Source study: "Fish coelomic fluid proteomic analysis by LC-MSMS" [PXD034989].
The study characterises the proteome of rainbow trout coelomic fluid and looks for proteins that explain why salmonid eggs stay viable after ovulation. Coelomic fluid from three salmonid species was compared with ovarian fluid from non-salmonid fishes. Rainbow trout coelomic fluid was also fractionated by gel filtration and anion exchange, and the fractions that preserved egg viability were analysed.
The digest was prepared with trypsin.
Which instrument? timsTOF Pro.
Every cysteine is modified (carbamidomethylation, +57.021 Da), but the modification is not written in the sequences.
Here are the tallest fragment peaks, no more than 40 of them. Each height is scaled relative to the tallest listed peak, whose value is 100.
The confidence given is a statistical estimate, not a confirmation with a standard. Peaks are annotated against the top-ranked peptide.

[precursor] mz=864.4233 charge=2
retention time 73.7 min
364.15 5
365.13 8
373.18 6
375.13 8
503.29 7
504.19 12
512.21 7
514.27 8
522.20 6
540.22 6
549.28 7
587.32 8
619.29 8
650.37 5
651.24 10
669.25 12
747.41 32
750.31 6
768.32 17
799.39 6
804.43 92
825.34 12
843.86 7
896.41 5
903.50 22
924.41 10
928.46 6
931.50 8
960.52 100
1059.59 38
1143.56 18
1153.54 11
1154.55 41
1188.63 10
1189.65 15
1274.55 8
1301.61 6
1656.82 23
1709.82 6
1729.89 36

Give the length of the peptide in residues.
17 residues.

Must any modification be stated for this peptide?
Negative.

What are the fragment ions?
364.15 = internal SFE | 373.18 = internal PFGA | 375.13 = b4-18 | 503.29 = y5 | 512.21 = a5 | 522.20 = b5-18 | 540.22 = b5 | 650.37 = y6 | 651.24 = b6-18 | 669.25 = b6 | 747.41 = y7 | 750.31 = b7-18 | 768.32 = b7 | 804.43 = y8 | 825.34 = b8 | 896.41 = a9 | 903.50 = y9 | 924.41 = b9 | 960.52 = y10 | 1059.59 = y11 | 1188.63 = y12 | 1189.65 = y12 isotope

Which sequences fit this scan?
MSSSFEVGVGPFGAVTR
Match confidence: 99%

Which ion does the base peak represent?
At m/z 960.52: y10, corresponding to the last 10 residues (GVGPFGAVTR), charge 1+.